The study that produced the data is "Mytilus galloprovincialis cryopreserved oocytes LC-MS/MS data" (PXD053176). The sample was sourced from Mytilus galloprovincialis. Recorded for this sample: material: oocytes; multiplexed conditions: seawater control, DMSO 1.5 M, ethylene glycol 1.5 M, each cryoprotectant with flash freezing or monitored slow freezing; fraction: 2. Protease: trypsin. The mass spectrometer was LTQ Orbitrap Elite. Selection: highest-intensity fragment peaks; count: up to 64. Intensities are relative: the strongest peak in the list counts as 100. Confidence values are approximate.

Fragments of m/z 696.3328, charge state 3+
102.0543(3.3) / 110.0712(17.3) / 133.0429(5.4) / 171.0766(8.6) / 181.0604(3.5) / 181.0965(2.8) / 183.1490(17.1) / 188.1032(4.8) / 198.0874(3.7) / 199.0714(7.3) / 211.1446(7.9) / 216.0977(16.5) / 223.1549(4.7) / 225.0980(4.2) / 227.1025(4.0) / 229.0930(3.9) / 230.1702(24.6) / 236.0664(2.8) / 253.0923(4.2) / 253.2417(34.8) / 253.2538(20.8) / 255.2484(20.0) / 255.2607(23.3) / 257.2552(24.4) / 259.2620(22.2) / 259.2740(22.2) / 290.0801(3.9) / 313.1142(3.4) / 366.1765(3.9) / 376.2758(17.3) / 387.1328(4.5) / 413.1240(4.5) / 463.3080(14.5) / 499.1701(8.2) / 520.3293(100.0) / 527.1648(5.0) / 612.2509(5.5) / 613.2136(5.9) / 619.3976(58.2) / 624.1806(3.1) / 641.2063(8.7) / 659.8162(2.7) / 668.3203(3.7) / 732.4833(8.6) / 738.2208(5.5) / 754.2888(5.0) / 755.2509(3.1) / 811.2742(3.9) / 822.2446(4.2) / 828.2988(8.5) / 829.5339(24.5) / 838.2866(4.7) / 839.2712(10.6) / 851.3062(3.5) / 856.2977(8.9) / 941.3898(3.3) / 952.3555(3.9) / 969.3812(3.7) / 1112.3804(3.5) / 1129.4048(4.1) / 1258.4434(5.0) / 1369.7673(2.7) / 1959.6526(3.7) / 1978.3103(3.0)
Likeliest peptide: TNNGGC(+57.02)DHIC(+57.02)EPLVGSK(+229.16) (99%)
Matched intensity: 61%; Bond coverage: 10 of 16; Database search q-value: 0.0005
Ions assigned: 376.2758: y1 | 463.3080: y2 | 520.3293: y3 | 619.3976: y4 | 732.4833: y5 | 829.5339: y6 | 216.0977: b2 | 856.2977: b8 | 969.3812: b9 | 1129.4048: b10 | 223.1549: y2-H2O^2 | 198.0874: b2-H2O | 199.0714: b2-NH3 | 313.1142: b3-NH3 | 838.2866: b8-H2O | 839.2712: b8-NH3 | 952.3555: b9-NH3 | 1112.3804: b10-NH3 | 188.1032: a2 | 828.2988: a8 | 941.3898: a9 | 183.1490: internal PL-CO | 211.1446: internal PL | 225.0980: internal DH-CO | 227.1025: internal EP | 229.0930: internal NN | 253.0923: internal DH | 290.0801: internal C(+57.02)E | 366.1765: internal DHI | 387.1328: internal C(+57.02)EP | 413.1240: internal C(+57.02)DH | 102.0543: Imm-E | 110.0712: Imm-H | 133.0429: Imm-C(cam) | 230.1702: whole tag